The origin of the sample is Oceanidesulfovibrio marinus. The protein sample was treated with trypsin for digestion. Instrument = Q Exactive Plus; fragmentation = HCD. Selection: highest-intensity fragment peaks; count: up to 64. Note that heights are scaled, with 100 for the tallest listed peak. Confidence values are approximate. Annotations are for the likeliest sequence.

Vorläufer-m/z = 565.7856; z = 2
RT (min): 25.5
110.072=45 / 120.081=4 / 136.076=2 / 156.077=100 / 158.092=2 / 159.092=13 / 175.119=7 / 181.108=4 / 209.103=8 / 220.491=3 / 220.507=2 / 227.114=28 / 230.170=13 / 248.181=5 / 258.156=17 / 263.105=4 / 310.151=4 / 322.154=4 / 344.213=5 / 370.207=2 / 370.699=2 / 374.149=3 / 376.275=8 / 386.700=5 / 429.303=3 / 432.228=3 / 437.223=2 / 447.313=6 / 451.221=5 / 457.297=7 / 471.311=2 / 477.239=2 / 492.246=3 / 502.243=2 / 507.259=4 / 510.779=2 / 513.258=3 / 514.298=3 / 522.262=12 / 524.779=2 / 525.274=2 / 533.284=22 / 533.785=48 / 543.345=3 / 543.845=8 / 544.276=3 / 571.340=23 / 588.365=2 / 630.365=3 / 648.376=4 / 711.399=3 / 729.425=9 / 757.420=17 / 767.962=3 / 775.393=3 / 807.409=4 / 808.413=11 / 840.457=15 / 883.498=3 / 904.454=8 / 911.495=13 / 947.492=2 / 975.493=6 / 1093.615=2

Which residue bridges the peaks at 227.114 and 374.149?
Delta = 147.035; match: methionine (M) with oxidation (residue mass 147.035).

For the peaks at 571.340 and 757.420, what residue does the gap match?
The distance between the peaks is 186.080, which fits the residue mass of tryptophan (W), 186.079.

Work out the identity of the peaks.
156.08 is y1; 227.11 is y2; 374.15 is y3; 344.21 is b1; 457.30 is b2; 571.34 is b3; 757.42 is b4; 904.45 is b5; 975.49 is b6; 209.10 is y2-H2O; 310.15 is y3-CH4SO; 840.46 is b5-CH4SO; 911.50 is b6-CH4SO; 429.30 is a2; 543.35 is a3; 729.43 is a4; 947.49 is a6; 533.79 is precursor-CH4SO(2+); 110.07 is imm(H); 159.09 is imm(W); 230.17 is tag ion

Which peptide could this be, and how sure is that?
(+229.16)-NLNWM(+15.99)AH, probability 99%